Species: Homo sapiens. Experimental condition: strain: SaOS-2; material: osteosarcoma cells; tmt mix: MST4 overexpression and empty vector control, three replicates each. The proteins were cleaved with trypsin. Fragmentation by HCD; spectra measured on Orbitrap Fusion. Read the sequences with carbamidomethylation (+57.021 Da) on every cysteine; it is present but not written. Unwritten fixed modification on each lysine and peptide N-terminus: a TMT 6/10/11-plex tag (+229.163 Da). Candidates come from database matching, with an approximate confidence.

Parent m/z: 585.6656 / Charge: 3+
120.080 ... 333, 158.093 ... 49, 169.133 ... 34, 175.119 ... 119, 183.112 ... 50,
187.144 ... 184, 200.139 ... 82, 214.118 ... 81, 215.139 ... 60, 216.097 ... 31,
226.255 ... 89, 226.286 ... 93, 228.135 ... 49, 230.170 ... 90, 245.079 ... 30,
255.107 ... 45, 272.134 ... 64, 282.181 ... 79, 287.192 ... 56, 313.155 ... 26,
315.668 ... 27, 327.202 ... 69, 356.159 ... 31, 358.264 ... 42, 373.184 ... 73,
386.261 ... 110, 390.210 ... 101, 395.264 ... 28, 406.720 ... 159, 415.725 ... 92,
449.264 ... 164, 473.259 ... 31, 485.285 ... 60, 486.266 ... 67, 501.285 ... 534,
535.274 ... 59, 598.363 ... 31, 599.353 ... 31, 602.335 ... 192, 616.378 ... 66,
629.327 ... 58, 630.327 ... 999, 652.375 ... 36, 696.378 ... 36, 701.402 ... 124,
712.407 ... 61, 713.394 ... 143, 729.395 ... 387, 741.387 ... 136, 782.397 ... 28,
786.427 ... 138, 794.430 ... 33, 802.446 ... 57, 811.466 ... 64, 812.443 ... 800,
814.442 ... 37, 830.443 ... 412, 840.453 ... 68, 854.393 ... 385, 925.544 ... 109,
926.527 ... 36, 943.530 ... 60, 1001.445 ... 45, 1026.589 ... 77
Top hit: none found